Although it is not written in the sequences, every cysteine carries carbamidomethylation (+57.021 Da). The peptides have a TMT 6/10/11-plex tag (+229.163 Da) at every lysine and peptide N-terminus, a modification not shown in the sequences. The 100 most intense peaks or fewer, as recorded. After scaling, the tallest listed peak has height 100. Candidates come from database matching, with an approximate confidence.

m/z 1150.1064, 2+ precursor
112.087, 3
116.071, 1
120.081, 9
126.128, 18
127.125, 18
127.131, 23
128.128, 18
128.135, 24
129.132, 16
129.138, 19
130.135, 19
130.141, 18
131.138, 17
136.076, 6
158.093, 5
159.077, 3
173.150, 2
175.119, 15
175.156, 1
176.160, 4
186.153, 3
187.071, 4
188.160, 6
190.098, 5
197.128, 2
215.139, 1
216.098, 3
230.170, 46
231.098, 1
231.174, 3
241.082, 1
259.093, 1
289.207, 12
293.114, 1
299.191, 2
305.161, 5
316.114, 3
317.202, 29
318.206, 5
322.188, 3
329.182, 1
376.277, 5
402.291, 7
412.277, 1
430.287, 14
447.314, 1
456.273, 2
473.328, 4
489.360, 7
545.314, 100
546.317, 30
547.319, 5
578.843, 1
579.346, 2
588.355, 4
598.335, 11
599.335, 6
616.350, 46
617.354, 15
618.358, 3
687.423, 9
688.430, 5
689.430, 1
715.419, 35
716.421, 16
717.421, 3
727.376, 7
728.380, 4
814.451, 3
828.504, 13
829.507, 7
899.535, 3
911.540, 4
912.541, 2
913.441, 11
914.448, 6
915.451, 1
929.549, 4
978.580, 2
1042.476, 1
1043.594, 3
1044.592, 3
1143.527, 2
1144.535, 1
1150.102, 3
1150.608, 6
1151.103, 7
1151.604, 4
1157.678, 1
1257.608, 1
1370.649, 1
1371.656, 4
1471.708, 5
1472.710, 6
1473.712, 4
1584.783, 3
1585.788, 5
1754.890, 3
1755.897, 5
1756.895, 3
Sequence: SLDAVITNLTQ[Deamidated]GEEYLFR (near certain)
Formula: C100[13C]4H164N23[15N]O34
Mass error: +1.6 ppm
Share of listed intensity explained: 93%
Backbone bonds with an ion: 15 of 17
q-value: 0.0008
Precursor neutral mass: 2298.198 Da
Order not shown by the fragments: G12-E13, Y15-L16
Labelled peaks:
- 545.314: b3
- 616.350: b4
- 230.170: cleaved tag
- 715.419: b5
- 546.317: b3+i
- 317.202: b1
- 128.135: reporter
- 127.131: reporter
- 129.138: reporter
- 130.135: reporter
- 127.125: reporter
- 126.128: reporter
- 128.128: reporter
- 130.141: reporter
- 131.138: reporter
- 129.132: reporter
- 716.421: b5+i
- 617.354: b4+i
- 175.119: y1
- 430.287: b2
- 828.504: b6
- 289.207: a1
- 598.335: y4
- 913.441: y7
- 687.423: a5
- 120.081: immonium F
- 402.291: a2
- 1151.103: prec^2+2i
- 829.507: b6+i
- 727.376: y5
- 1150.608: prec^2+i
- 914.448: y7+i
- 136.076: immonium Y
- 1472.710: y12+i
- 599.335: y4+i
- 547.319: b3+2i
- 1755.897: y15+i
- 1471.708: y12
- 1585.788: y13+i
- 158.093: y1-NH3
- 318.206: b1+i
- 688.430: a5+i
- 305.161: y2-NH3
- 1151.604: prec^2+3i
- 1473.712: y12+2i
- 911.540: b7-H2O
- 929.549: b7
- 187.071: internal DA
- 728.380: y5+i
- 588.355: a4
- 322.188: y2
- 1043.594: b8
- 316.114: internal Q[Deamidated]GE
- 618.358: b4+2i
- 1044.592: b8+i
- 1584.783: y13
- 1150.102: prec^2
- 717.421: b5+2i
- 231.174: cleaved tag+i
- 216.098: internal TN
- 159.077: internal DA-CO
- 1756.895: y15+2i
- 1754.890: y15
- 112.087: immonium R-NH3
- 1143.527: y9
- 912.541: b7-H2O+i
- 197.128: internal IT-H2O
- 293.114: internal EY
- 231.098: internal TQ[Deamidated]
- 1042.476: y8
- 1144.535: y9+i
- 689.430: a5+2i
- 412.277: b2-H2O
- 1370.649: y11
- 241.082: internal EE-H2O
- 215.139: internal IT
- 915.451: y7+2i
- 329.182: internal ITN
- 259.093: internal EE

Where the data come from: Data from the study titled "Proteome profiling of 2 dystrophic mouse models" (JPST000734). The sample comes from Mus musculus. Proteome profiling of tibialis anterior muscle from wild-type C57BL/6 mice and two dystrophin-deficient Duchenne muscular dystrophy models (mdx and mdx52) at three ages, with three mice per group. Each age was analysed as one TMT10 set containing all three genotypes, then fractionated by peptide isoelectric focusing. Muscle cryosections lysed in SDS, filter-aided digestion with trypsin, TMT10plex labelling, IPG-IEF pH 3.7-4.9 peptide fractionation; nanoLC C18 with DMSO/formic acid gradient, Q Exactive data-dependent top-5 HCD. Experimental condition: strain: C57BL/6 background; material: tibialis anterior muscle; health: mixed: healthy and Duchenne muscular dystrophy models; time: 80 weeks of age; multiplexed genotypes: wild type, mdx, mdx52 (3 mice each); fraction: IEF fraction 16. The peptides result from digestion with trypsin. The spectra come from Q Exactive, and fragmentation was by HCD.